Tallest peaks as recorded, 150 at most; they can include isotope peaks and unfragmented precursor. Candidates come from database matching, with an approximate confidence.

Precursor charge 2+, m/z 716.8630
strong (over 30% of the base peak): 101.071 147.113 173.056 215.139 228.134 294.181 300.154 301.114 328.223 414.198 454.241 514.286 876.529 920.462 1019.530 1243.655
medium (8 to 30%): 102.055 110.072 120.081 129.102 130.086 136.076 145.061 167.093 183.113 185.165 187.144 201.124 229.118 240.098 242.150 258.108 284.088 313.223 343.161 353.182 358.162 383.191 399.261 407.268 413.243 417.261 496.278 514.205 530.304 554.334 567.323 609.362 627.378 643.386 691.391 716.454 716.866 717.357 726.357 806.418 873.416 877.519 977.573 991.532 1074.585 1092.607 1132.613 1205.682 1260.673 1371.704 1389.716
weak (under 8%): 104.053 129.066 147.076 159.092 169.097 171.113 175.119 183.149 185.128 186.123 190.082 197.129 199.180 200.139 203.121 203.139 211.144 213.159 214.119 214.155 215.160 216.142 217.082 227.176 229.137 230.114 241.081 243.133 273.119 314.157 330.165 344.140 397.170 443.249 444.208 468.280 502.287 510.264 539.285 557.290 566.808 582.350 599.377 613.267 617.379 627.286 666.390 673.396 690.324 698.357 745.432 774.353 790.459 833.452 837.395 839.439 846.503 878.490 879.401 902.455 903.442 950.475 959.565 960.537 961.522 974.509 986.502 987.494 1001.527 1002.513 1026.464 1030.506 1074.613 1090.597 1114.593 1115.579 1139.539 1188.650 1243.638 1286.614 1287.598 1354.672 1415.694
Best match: (carb)-EQLVNDHFLFK, probability 90%
PTMs: carbamylation on the N-terminus
Monoisotopic mass: 1431.7147 Da
Precursor mass error: -2.2 ppm
Explained intensity: 40%
Order not shown by the fragments: none
Explained peaks:
101.071: Q immonium
102.055: E immonium
110.072: H immonium
120.081: F immonium
129.102: y(1)-H2O
130.086: y(1)-NH3
145.061: a(1)
147.113: y(1)
173.056: b(1)
273.119: a(2)
284.088: b(2)-NH3
294.181: y(2)
301.114: b(2)
397.170: b(3)-NH3
407.268: y(3)
414.198: b(3)
510.264: y(8)++
514.205: internal NDHF
554.334: y(4)
566.808: y(9)++
691.391: y(5)
716.866: p++
806.418: y(6)
879.401: b(7)
902.455: y(7)-H2O
903.442: y(7)-NH3
920.462: y(7)
1001.527: y(8)-H2O
1002.513: y(8)-NH3
1019.530: y(8)
1026.464: b(8)
1114.593: y(9)-H2O
1115.579: y(9)-NH3
1132.613: y(9)
1139.539: b(9)
1243.655: y(10)-NH3
1260.673: y(10)
1286.614: b(10)

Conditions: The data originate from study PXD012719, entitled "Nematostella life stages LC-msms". The sample was prepared from Nematostella vectensis. Protease for the digest: trypsin. The mass spectrometer used for acquisition was Q Exactive. The peak lists were processed by MaxQuant, which moves fragments of known charge to their 1+ m/z.